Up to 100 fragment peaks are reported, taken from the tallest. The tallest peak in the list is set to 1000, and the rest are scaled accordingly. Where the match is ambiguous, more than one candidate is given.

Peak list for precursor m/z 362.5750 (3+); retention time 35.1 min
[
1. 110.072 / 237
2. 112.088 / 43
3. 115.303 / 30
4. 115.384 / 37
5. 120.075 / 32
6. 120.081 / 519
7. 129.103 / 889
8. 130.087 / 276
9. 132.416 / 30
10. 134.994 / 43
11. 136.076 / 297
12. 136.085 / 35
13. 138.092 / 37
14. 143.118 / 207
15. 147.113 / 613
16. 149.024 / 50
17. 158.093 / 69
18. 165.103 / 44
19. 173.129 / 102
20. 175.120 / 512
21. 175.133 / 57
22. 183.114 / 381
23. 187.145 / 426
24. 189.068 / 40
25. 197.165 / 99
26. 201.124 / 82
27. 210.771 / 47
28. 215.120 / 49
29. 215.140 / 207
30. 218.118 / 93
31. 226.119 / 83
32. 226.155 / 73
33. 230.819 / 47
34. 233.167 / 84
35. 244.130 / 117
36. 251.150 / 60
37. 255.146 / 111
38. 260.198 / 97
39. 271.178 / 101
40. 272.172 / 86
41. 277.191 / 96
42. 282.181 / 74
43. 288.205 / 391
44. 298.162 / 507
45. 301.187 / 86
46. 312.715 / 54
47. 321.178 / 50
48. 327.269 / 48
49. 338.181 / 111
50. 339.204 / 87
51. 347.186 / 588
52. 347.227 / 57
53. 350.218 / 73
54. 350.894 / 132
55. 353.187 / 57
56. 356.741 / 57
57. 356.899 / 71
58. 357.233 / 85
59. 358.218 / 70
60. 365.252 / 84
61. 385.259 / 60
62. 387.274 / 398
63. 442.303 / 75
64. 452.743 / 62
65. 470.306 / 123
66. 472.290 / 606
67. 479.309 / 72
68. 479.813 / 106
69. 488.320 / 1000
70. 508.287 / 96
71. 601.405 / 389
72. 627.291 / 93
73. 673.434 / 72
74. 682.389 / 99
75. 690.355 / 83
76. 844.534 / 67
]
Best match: KLDKLTVLR (prob. 0.99)
Calculated monoisotopic mass: 1084.6968 Da | Intensity explained: 30% | Cleavages seen: 8 of 8 | Measured neutral mass: 1084.703 Da | Order not shown by the fragments: none
Fragment annotation: y(4) (488.32), y(1) (175.12), y(3) (387.27), y(2) (288.21), y(5) (601.41), y(4)-H2O (470.31), y(2)-NH3 (271.18), b(3)-H2O (339.20), prec-NH3+++ isotope (357.23), y(6)++ (365.25), int. KLTV (442.30), y(7)+++ (282.18), b(6)++ (350.22), y(8)++ (479.31), prec-NH3+++ (356.90), y(1)-NH3 (158.09), y(7) (844.53), y(6)-NH3++ (356.74), imm R-NH3 (112.09)

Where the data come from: Sample species: Homo sapiens. Proteins were cut into peptides with trypsin. The peptide ions were fragmented by HCD.